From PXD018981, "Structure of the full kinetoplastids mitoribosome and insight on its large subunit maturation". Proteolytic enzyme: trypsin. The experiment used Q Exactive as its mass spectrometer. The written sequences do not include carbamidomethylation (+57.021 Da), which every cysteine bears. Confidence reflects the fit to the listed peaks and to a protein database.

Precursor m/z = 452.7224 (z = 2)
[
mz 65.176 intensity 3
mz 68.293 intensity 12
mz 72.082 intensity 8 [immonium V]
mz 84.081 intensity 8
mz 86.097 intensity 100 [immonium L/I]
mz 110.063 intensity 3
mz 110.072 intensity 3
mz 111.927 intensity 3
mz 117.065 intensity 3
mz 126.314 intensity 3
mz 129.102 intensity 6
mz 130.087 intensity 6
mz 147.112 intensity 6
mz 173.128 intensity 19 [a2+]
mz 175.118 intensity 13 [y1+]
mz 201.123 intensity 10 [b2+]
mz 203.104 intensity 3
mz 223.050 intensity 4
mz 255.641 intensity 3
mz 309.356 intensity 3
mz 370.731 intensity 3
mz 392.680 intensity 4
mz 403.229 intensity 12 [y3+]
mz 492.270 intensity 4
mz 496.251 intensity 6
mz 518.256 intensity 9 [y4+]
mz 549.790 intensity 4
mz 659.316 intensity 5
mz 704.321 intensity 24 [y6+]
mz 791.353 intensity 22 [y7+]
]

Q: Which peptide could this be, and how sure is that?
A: LSGEDVER (confident, 99%)

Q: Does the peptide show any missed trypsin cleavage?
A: No.

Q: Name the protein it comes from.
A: Putative 2-oxoglutarate dehydrogenase subunit (C3747_9g293, A0A2V2XGN7, Trypanosoma cruzi), residues 652 to 659 (other genes whose proteins hold it: 3).

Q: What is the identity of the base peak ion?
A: That peak, m/z 86.097, is immonium L/I: the immonium ion of leucine or isoleucine.

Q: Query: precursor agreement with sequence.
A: The calculated m/z equals 452.7222; accordingly, the error equals +0.5 ppm.